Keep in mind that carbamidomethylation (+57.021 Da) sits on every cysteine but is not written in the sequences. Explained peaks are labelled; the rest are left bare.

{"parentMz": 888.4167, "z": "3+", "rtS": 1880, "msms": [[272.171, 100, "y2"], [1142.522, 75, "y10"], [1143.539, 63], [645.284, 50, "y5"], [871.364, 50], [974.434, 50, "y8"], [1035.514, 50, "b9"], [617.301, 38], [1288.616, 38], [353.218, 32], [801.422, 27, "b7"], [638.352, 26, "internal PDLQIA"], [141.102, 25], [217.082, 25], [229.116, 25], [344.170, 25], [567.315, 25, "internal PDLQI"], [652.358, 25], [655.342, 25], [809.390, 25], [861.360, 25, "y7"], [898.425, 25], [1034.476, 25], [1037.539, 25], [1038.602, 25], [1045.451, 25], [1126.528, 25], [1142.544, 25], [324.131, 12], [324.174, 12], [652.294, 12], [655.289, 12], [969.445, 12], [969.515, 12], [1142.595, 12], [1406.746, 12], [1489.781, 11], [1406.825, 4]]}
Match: AYPDLQIAYLDEEPALSEEEDPR (probable)
Precursor mass error: -0.1 ppm
Intensity explained: 38%
Backbone bonds with an ion: 7 of 22

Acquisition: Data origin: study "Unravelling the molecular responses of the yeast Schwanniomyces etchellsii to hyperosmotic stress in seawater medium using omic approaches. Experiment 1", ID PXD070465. Cells lysed, protein cleaned on 1D SDS-PAGE gel, trypsin digestion; nanoLC C18, 45 min gradient, TripleTOF 6600plus in SWATH mode, spectral library from gel slices. Sample details: organism: Schwanniomyces etchellsii; strain: CECT 11406; material: yeast cells. The digestion used trypsin. Mass spectrometer: TripleTOF 6600+.